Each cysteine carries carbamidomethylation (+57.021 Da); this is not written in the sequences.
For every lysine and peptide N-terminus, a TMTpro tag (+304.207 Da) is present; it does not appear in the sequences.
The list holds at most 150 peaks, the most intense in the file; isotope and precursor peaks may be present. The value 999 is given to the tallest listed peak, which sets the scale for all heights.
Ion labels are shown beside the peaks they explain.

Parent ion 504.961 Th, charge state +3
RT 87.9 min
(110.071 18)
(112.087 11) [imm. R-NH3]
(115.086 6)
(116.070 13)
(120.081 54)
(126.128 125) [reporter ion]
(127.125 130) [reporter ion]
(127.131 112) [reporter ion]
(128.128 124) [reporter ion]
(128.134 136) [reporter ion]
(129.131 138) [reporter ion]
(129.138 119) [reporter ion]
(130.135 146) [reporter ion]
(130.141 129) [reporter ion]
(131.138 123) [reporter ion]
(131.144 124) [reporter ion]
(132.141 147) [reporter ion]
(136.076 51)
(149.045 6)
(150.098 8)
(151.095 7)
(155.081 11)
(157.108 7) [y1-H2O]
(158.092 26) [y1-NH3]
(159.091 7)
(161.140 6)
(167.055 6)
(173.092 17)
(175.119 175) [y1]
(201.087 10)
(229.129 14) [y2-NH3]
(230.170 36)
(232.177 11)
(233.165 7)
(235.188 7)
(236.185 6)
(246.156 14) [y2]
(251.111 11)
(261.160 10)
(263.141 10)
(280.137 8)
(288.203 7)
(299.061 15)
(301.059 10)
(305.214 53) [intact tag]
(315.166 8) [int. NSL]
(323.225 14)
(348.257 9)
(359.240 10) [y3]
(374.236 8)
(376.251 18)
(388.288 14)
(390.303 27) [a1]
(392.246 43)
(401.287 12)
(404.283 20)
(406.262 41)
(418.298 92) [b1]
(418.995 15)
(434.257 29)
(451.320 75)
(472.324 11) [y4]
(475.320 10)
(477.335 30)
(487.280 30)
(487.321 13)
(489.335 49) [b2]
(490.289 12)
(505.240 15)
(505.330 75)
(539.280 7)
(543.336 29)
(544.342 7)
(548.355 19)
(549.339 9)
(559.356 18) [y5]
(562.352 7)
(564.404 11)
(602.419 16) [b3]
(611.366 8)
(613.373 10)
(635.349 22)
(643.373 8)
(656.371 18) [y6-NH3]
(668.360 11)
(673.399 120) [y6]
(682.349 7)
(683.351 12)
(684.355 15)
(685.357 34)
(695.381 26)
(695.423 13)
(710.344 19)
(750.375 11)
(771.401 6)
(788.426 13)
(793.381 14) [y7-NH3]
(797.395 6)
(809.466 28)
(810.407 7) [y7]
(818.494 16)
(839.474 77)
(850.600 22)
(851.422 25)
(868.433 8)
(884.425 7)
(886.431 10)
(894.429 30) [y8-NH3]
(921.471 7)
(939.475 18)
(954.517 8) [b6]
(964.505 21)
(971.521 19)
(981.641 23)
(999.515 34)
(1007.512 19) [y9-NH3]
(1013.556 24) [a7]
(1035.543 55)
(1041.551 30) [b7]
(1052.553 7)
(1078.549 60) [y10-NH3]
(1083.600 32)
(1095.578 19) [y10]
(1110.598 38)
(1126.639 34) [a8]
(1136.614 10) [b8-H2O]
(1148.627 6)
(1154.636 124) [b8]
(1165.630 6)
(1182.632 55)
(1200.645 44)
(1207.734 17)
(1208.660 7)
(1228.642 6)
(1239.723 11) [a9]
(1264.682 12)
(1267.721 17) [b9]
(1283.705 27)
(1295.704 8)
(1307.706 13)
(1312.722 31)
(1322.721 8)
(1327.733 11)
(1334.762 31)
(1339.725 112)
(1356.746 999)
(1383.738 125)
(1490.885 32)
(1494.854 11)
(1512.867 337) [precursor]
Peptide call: IALTDNSLIAR with a sodium ion in place of a proton (+21.982 Da); the site is not settled
Estimated probability: 90%
Protein's organism: Mus musculus

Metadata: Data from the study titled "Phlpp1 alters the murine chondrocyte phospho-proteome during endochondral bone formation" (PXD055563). Species sampled: Mus musculus. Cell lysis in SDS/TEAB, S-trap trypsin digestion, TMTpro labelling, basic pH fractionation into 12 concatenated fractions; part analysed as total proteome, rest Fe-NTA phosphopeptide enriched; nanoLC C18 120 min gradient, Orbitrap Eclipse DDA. Conditions of this sample: material: chondrocytes; extract: total protein (unenriched); fraction: 10. Enzyme: trypsin.